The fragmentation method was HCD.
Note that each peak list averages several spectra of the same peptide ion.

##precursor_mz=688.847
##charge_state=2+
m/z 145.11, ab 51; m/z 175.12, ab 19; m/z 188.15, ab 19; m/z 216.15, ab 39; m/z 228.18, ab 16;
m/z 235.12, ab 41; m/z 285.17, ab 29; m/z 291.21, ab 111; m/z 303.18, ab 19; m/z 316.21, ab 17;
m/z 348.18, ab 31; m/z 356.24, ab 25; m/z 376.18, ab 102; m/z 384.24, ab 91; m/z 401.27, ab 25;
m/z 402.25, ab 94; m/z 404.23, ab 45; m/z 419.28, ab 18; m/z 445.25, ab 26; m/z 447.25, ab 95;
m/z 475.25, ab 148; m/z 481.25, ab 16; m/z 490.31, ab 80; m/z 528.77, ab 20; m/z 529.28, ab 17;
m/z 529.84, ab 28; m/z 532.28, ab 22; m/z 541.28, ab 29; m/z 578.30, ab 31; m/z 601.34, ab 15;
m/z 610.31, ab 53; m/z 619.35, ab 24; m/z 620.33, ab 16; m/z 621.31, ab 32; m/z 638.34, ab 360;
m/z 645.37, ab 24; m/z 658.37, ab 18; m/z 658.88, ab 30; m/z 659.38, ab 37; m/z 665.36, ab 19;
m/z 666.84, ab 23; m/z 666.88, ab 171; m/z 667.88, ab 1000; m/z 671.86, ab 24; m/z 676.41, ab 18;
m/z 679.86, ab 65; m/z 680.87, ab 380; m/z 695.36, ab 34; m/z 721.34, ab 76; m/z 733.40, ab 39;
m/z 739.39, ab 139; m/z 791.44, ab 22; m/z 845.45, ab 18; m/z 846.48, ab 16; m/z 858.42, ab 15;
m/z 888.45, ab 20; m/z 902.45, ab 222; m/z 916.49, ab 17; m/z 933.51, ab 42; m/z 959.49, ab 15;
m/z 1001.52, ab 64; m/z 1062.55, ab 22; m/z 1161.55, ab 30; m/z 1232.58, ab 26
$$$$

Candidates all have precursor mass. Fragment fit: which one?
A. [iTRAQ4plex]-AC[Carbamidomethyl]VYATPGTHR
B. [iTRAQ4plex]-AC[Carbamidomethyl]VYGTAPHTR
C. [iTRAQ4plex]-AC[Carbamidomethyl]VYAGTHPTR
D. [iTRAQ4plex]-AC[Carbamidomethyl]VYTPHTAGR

D ([iTRAQ4plex]-AC[Carbamidomethyl]VYTPHTAGR). Matched b and y ions by option: 8 for A, 9 for B, 8 for C and 12 for D.

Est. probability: 99%
Fragment annotation:
| m/z | ion |
|---|---|
| 638.34 | y6 |
| 902.45 | y8 |
| 475.25 | b3 |
| 739.39 | y7 |
| 376.18 | b2 |
| 447.25 | a3 |
| 721.34 | b5-H2O |
| 1001.52 | y9 |
| 145.11 | whole tag |
| 404.23 | y4 |
| 216.15 | b1 |
| 621.31 | y6-NH3 |
| 348.18 | a2 |
| 1161.55 | y10 |
| 541.28 | y5 |
| 285.17 | y3-H2O |
| 303.18 | y3 |
| 188.15 | a1 |
| 175.12 | y1 |
| 620.33 | y6-H2O |